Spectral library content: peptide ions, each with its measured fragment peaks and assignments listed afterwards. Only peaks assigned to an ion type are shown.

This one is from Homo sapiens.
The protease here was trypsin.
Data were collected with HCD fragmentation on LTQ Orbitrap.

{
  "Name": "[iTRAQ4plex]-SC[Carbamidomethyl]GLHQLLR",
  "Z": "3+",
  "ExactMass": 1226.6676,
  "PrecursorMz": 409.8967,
  "x": [145.109, 158.092, 175.119, 204.146, 232.140, 271.177, 288.203, 364.176, 392.172, 401.288, 414.201, 421.198, 449.193, 511.336, 512.318, 529.347, 534.282, 562.278, 666.406, 671.340, 699.336],
  "RelativeIntensity": [47, 26, 59, 7, 12, 10, 20, 6, 19, 60, 8, 7, 94, 34, 46, 100, 77, 58, 26, 6, 9],
  "ann": ["cleaved tag", "y1-NH3", "y1", "a1", "b1", "y2-NH3", "y2", "a2", "b2", "y3", "b6(2+)", "a3", "b3", "y4-H2O", "y4-NH3", "y4", "a4", "b4", "y5", "a5", "b5"]
}
Match confidence: 0.99